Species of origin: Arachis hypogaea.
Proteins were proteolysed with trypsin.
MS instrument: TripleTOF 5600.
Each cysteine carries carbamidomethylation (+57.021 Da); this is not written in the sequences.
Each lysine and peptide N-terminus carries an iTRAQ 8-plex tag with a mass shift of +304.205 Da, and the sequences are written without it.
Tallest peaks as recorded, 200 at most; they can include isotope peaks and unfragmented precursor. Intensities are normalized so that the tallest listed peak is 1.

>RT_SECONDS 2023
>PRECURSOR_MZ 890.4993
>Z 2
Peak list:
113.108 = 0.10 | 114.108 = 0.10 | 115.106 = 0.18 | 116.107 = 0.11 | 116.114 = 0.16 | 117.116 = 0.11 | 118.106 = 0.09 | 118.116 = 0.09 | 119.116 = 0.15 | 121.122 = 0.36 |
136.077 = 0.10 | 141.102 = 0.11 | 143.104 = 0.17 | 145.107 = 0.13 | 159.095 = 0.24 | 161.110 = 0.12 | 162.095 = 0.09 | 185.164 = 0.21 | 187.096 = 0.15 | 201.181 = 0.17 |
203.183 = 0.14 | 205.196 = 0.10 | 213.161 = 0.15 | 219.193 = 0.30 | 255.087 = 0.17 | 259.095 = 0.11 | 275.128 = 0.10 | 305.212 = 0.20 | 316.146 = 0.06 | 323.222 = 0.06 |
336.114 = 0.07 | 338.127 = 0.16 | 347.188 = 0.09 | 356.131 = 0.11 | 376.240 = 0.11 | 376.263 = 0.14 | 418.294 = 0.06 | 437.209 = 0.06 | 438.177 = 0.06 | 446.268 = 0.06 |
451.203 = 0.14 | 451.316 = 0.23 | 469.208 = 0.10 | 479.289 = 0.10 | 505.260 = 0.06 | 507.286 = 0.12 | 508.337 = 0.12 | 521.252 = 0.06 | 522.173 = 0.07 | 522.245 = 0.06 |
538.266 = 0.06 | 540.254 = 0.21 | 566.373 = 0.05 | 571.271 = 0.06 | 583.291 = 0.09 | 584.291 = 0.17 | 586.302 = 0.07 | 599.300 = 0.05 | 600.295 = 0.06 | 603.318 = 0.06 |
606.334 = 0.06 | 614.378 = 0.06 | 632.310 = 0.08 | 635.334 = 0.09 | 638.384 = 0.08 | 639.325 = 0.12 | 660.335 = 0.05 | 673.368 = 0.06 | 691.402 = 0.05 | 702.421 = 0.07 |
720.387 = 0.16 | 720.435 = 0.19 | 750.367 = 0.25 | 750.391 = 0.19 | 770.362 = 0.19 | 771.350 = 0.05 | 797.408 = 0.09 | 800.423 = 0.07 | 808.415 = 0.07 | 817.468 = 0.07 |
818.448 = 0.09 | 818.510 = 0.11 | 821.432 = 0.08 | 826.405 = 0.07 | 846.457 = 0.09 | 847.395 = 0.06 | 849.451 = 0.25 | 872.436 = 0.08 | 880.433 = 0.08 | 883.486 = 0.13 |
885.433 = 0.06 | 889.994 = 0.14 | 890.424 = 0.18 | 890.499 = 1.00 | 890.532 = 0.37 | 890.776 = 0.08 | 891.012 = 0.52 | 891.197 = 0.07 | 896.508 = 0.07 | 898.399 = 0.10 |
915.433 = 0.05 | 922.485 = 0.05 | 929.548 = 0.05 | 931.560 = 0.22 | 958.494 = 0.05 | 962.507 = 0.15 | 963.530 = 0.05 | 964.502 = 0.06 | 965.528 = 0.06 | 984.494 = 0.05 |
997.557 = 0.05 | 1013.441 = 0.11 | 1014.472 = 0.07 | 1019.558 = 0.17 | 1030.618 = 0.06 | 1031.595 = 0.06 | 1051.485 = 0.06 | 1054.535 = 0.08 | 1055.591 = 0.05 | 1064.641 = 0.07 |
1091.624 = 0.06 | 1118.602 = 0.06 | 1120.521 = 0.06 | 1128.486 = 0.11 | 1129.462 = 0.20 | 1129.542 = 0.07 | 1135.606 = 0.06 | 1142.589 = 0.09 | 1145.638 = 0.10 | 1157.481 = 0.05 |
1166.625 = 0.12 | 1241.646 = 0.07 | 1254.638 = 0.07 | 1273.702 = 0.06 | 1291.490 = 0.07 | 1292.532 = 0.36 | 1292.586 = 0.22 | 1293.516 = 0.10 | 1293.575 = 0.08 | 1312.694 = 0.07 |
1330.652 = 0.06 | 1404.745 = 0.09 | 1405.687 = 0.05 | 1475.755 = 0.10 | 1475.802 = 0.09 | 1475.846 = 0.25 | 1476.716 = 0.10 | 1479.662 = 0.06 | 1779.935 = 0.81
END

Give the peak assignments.
- reporter ion, 113.108
- reporter ion, 114.108
- reporter ion, 115.106
- reporter ion, 116.107
- reporter ion, 116.114
- reporter ion, 117.116
- reporter ion, 118.106
- reporter ion, 118.116
- reporter ion, 119.116
- reporter ion, 121.122
- immonium Y, 136.077
- whole tag, 305.212
- y1, 451.316
- a2, 479.289
- b2, 507.286
- y2, 614.378
- b3, 635.334
- b4, 750.367
- b5, 849.451
- prec²⁺, 890.499
- y5, 931.560
- b6, 962.507
- b7, 1019.558
- y6, 1030.618
- y7, 1145.638
- b8, 1166.625
- y8, 1273.702
- y9, 1404.745

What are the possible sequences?
1. AMQDVIGFYK | near certain

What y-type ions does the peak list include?
y1, y2, y5, y6, y7, y8 and y9.

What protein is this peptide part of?
Aminotransferase class I/classII large domain-containing protein (Ahy_A02g005786, A0A445E7W0), residues 554 to 563 (not unique: other genes encoding it, 1).

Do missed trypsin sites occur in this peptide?
Missed sites: 0.

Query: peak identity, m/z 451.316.
At m/z 451.316 the ion is y1, which denotes the last residue (K), charge 1+.